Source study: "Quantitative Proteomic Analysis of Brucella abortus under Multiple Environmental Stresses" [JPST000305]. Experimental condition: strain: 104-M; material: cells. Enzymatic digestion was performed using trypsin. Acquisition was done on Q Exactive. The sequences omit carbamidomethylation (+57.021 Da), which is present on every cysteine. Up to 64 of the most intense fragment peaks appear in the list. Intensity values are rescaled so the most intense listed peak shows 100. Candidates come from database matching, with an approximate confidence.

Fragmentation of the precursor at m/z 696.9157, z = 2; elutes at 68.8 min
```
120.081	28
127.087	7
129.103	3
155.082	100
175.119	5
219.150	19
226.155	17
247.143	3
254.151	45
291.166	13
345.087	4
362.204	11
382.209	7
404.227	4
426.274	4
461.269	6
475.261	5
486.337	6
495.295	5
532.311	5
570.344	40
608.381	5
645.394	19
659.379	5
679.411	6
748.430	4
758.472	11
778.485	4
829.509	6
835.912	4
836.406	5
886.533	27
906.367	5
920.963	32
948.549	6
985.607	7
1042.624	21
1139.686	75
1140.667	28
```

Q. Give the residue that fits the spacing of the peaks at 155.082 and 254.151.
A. Difference 99.069, in line with valine (V) (residue mass 99.068).

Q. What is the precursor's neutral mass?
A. The calculation (m/z − 1.00728) × 2 returns 1391.817 Da.

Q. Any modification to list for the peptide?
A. No, none.

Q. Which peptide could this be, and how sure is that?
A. {"PGVPGVGAIIAVASGK": "near certain, 99%"}

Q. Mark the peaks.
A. y3+ at 291.166 | y4+ at 362.204 | y5+ at 461.269 | y6+ at 532.311 | y7+ at 645.394 | y8+ at 758.472 | y9+ at 829.509 | y10+ at 886.533 | y11+ at 985.607 | y12+ at 1042.624 | y13+ at 1139.686 | y13++ at 570.344 | b2+ at 155.082 | b3+ at 254.151 | b9+ at 748.430 | y1-H2O+ at 129.103 | a2+ at 127.087 | a3+ at 226.155 | int(PGVGA) at 382.209 | int(PGVGAI) at 495.295

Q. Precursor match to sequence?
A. From the calculated m/z, 696.9141, an error of +2.3 ppm follows.

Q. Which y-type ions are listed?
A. y3, y4, y5, y6, y7, y8, y9, y10, y11, y12 and y13.

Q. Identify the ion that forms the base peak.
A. The ion at m/z 155.082 is b2+, corresponding to the first 2 residues (PG), charge 1+.

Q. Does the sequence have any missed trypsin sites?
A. None were missed.